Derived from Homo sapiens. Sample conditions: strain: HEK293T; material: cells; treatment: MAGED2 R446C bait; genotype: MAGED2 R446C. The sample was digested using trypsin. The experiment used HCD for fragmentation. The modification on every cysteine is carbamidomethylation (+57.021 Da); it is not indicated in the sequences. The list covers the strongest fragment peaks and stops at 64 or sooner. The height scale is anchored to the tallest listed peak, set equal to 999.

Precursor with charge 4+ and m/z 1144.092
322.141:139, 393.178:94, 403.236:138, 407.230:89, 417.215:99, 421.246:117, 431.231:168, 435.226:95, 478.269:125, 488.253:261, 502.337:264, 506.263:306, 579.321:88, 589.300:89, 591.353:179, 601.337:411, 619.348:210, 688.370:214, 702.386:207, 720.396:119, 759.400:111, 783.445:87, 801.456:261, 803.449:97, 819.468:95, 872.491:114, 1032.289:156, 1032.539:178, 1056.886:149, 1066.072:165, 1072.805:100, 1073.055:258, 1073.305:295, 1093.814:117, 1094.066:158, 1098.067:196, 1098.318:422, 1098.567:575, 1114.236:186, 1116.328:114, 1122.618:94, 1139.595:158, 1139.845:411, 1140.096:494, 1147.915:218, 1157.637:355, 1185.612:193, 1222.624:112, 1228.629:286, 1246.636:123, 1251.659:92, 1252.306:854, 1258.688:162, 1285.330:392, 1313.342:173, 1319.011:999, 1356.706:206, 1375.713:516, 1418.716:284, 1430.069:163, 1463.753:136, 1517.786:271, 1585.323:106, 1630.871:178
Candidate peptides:
  LATYGITVAELTGDHQLCKEEISATQIIVCTPEKWDIITR, firm
Modified residues: only the fixed ones
Elemental formula: C201H326N52O65S2
Theoretical neutral mass: 4572.3244 Da
Cleavages seen: 23 of 39
Protein match: U5 small nuclear ribonucleoprotein 200 kDa helicase (SNRNP200, O75643)
Species: Homo sapiens
Measured neutral mass: 4572.339 Da
Stretches of unproven order: L1-A2, G13-D14, H15-K19, S23-Q26, P32-K34, W35-D36, I37-R40
Peak identities: {"internal TYG": 322.141, "internal ATYG": 393.178, "b4-H2O": 431.231, "internal TYGI": 435.226, "a5": 478.269, "b5-H2O": 488.253, "y4": 502.337, "b5": 506.263, "y9²⁺": 579.321, "a6": 591.353, "b6-H2O": 601.337, "b6": 619.348, "b7-H2O": 702.386, "b7": 720.396, "y12²⁺": 759.400, "b8-H2O": 801.456, "y6": 803.449, "b8": 819.468, "y14²⁺": 872.491, "y26³⁺": 1056.886, "y18²⁺": 1066.072, "y37⁴⁺": 1072.805, "y37⁴⁺ iso1": 1073.055, "y37⁴⁺ iso2": 1073.305, "y38⁴⁺": 1098.067, "y38⁴⁺ iso1": 1098.318, "y38⁴⁺ iso2": 1098.567, "y28³⁺": 1114.236, "y19²⁺": 1122.618, "p-NH3⁴⁺": 1139.845, "p-NH3⁴⁺ iso1": 1140.096, "y29³⁺": 1147.915, "y9": 1157.637, "y30³⁺": 1185.612, "y31³⁺": 1228.629, "y21²⁺": 1251.659, "y32³⁺": 1252.306, "y10": 1258.688, "y33³⁺": 1285.330, "y34³⁺": 1319.011, "y35³⁺": 1356.706, "y36³⁺": 1375.713, "y11": 1418.716, "y37³⁺": 1430.069, "y38³⁺": 1463.753, "y12": 1517.786, "y13": 1630.871}